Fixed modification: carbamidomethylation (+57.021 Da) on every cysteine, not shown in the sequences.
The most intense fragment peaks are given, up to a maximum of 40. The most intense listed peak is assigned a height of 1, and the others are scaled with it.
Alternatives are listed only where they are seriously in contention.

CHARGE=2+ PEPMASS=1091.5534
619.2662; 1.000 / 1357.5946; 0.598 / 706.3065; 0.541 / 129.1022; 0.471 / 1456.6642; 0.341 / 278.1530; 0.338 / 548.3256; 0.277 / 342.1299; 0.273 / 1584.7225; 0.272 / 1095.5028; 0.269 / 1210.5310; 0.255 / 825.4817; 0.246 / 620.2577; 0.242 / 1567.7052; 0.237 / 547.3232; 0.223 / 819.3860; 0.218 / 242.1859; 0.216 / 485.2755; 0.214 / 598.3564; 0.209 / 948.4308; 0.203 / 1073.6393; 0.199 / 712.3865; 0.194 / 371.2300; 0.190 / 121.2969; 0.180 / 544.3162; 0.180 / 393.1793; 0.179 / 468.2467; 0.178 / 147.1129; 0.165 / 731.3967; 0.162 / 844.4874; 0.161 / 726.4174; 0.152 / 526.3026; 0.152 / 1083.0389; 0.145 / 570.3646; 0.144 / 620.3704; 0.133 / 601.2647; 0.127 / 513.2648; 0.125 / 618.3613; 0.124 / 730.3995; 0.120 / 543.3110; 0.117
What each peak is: y11 1357.5946, y6 706.3065, y1-H2O 129.1022, y12 1456.6642, y2 278.1530, internal PED 342.1299, y13 1584.7225, y9 1095.5028, y10 1210.5310, b7 825.4817, y13-NH3 1567.7052, y7 819.3860, b2 242.1859, b4 485.2755, b5 598.3564, y8 948.4308, b3 371.2300, y3 393.1793, b4-NH3 468.2467, y1 147.1129, b6 726.4174, y5-H2O 601.2647
Candidate sequences:
1) IKENIQVFDFELSPEDMK	high
Modified residues: none; Elemental formula: C98H152N22O32S; Calculated mass: 2181.0664 Da; Error: +11.9 ppm; Residues whose order the peaks leave open: I1-K2, S13-E15

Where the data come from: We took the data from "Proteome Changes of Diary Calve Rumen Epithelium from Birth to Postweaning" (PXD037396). Material from Bos taurus was analysed. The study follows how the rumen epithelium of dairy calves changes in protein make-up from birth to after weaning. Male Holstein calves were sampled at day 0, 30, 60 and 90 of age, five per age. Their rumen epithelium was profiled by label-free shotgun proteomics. Experimental condition: strain: Holstein; material: rumen epithelium. Digest: trypsin. The instrument in this experiment was Q Exactive HF; ions were fragmented by HCD.